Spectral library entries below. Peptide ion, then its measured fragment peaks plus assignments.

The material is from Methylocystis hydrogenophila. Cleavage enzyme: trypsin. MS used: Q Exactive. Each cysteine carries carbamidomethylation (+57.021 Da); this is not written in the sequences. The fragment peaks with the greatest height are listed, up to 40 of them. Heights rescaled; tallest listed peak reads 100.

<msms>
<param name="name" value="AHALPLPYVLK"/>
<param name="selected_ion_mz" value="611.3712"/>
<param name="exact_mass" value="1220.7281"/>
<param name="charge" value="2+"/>
<MZ>86.097 110.072 120.081 129.102 130.086 136.087 147.113 159.077 166.062 175.119 181.108 192.077 201.123 209.103 229.118 260.197 261.124 280.140 350.182 350.711 360.192 365.229 385.256 393.225 403.231 471.261 473.276 570.329 575.854 593.853 603.361 619.382 683.410 829.519 863.478 935.428 942.602 962.543 992.522 1013.639</MZ>
<rel_int>37 15 9 15 7 6 17 6 11 7 21 22 17 100 7 11 7 99 7 7 14 9 6 23 6 6 6 10 10 9 11 39 9 55 8 7 18 5 7 33</rel_int>
<label>"Imm-L/I" "Imm-H" "" "y1-H2O" "y1-NH3" "" "y1" "" "" "" "a2" "" "" "b2" "" "y2" "int PY" "b3" "" "b7++" "int PYV" "a4" "" "b4" "" "int PLPY" "int LPYV" "int PLPYV" "y10++" "" "b6" "y5" "int PLPYVL" "y7" "b8" "" "y8" "b9" "" "y9"</label>
</msms>
Probability: 99%

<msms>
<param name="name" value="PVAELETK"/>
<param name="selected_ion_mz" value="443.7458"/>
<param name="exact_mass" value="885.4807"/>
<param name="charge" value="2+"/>
<MZ>69.410 69.414 70.066 72.081 74.061 84.081 86.097 87.056 102.056 110.072 128.107 129.102 130.086 136.076 147.113 169.134 173.128 197.129 201.087 201.123 218.150 230.150 243.134 248.161 268.166 314.171 344.181 359.193 377.203 397.210 414.271 485.308 490.286 510.289 614.349 619.330 685.387 690.366 771.426 789.434</MZ>
<rel_int>1 1 100 9 3 8 22 3 3 7 3 10 6 2 10 81 93 24 8 17 4 4 3 25 11 3 1 4 5 5 15 10 8 2 5 4 27 42 1 16</rel_int>
<label>"" "" "Imm-P" "Imm-V" "Imm-T" "Imm-K-NH3" "Imm-L/I" "" "Imm-E" "" "" "y1-H2O" "y1-NH3" "" "y1" "a2" "" "b2" "int AE" "" "" "y2-H2O" "int EL" "y2" "b3" "int AEL" "int LET" "y3-H2O" "y3" "b4" "" "" "y4" "b5" "" "y5" "" "y6" "y7-H2O" "y7"</label>
</msms>
Probability: 99%

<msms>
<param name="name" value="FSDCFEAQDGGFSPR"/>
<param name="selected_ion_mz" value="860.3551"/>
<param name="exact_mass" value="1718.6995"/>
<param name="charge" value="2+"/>
<MZ>120.081 129.103 175.120 207.112 235.107 251.150 272.172 276.065 277.118 280.111 308.107 332.124 350.135 359.204 363.097 366.177 367.161 419.156 437.149 482.170 510.166 563.292 587.247 620.315 629.240 735.342 773.933 774.446 846.378 863.400 934.437 995.543 1045.466 1046.471 1063.479 1210.548 1223.649 1354.694 1370.575 1485.618</MZ>
<rel_int>69 10 16 17 18 13 30 18 10 13 10 18 17 30 11 11 17 17 14 10 16 13 11 65 9 59 14 25 13 59 100 12 11 11 83 51 12 10 16 14</rel_int>
<label>"Imm-F" "" "y1" "a2" "b2" "" "y2" "int DC" "int FE" "int CF-CO" "int CF" "b3-H2O" "b3" "y3" "int SDC" "" "" "" "int CFE" "a4" "b4" "y5" "" "y6" "" "y7" "" "" "y8-NH3" "y8" "y9" "" "y10-H2O" "y10-H2O M+1" "y10" "y11" "" "" "y12" "y13"</label>
</msms>
Probability: 99%